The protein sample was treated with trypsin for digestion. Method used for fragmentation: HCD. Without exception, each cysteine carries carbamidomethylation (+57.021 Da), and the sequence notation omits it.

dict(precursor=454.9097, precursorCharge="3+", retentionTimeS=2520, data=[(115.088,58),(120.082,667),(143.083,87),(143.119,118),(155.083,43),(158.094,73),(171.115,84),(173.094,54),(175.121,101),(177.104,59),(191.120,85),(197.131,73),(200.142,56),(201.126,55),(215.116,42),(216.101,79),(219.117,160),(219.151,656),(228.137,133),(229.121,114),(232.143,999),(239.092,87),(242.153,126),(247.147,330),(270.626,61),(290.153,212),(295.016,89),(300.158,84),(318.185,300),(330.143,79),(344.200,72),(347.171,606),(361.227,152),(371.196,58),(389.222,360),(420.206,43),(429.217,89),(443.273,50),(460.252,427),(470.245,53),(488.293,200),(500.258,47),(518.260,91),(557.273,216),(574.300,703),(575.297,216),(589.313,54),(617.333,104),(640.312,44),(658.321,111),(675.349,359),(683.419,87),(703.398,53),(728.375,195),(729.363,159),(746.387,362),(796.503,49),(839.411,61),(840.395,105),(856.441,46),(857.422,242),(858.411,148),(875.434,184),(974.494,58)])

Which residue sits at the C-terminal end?
Arginine [R].

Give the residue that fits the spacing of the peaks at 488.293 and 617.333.
gap=129.040; residue=glutamine (Q) with deamidation; residue mass=129.043

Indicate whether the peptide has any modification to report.
Yes; deamidation on Q6.

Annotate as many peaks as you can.
y1 (175.121); y2 (232.143); y3 (347.171); y4 (460.252); y5 (574.300); y6 (675.349); y7 (746.387); y8 (875.434); y9 (974.494); b2 (247.147); b3 (318.185); b4 (389.222); b5 (488.293); b6 (617.333); y1-17 (158.094); y2-17 (215.116); y3-17 (330.143); y5-17 (557.273); y6-17 (658.321); y7-18 (728.375); y7-17 (729.363); y8-18 (857.422); y8-17 (858.411); y8-18^2+ (429.217); a2 (219.151); a4 (361.227); int AA-28 (115.088); int AA (143.083); int AV-28 (143.119); int AT-18 (155.083); int AV (171.115); int AT (173.094); int FA-28 (191.120); int NL-28 (200.142); int VQ(+0.98)-28 (201.126); int TN (216.101); int FA (219.117); int NL (228.137); int VQ(+0.98) (229.121); int AAV (242.153); int FAA (290.153); int AVQ(+0.98) (300.158); int AAVQ(+0.98) (371.196); immonium F (120.082)

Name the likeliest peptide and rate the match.
1. VFAAVQ(+0.98)ATNLDGR (very high, 99%)

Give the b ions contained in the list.
b2, b3, b4, b5 and b6.

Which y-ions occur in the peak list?
y1, y2, y3, y4, y5, y6, y7, y8 and y9.

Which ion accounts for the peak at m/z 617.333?
At m/z 617.333 the ion is b6, which denotes the first 6 residues (VFAAVQ), charge 1+.

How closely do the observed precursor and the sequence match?
The expected m/z is 454.9053, making the error +9.8 ppm.